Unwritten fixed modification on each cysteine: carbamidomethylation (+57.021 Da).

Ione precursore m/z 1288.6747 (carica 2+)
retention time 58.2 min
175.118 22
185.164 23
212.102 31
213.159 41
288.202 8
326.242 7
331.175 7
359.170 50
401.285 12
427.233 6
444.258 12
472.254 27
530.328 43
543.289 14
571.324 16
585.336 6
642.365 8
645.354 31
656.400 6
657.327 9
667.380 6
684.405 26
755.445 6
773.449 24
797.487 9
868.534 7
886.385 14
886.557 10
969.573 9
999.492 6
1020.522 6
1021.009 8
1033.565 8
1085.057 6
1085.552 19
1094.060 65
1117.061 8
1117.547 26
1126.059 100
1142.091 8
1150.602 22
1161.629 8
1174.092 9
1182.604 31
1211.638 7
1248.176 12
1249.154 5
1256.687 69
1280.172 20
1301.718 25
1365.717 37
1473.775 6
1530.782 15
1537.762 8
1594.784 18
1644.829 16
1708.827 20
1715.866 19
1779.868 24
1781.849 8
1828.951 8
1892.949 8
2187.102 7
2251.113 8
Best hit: VILPNFLANGGDGFQM[+15.9949]IKDELLR 0.99
Modifications: oxidation on M16
Molecular formula: C116H186N30O34S
Monoisotopic mass: 2575.3468 Da
Precursor error: -4.7 ppm
Share of listed intensity explained: 79%
Backbone bonds with an ion: 16 of 22
Protein: 5'-nucleotidase (NT5E, P21589)
Protein positions: 495-517
Organism: Homo sapiens
Neutral mass: 2575.335 Da
Interpreted peaks:
y1+: 175.12
a2+: 185.16
int(PN): 212.10
b2+: 213.16
y2+: 288.20
b3+: 326.24
int(PNF): 359.17
y3+: 401.29
int(LPNF): 472.25
y4+: 530.33
int(PNFLA): 543.29
y5+: 645.35
b6-NH3+: 667.38
b6+: 684.41
y6-H2O+: 755.45
y6+: 773.45
b7+: 797.49
b8+: 868.53
y8-CH4SO+: 969.57
y8+: 1033.57
y20-CH4SO++: 1094.06
y20-H2O++: 1117.06
y20-NH3++: 1117.55
y20++: 1126.06
y21-CH4SO++: 1150.60
y9+: 1161.63
y21-NH3++: 1174.09
y21++: 1182.60
b12+: 1211.64
p-NH3++: 1280.17
y11-CH4SO+: 1301.72
y11+: 1365.72
y14-CH4SO+: 1530.78
y13+: 1537.76
y14+: 1594.78
y15-CH4SO+: 1644.83
y15+: 1708.83
y16-CH4SO+: 1715.87
y16+: 1779.87
y17-CH4SO+: 1828.95
y17+: 1892.95
y20-CH4SO+: 2187.10
y20+: 2251.11

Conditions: Species: Homo sapiens. Cleaved with trypsin. Precursor fragmentation: HCD.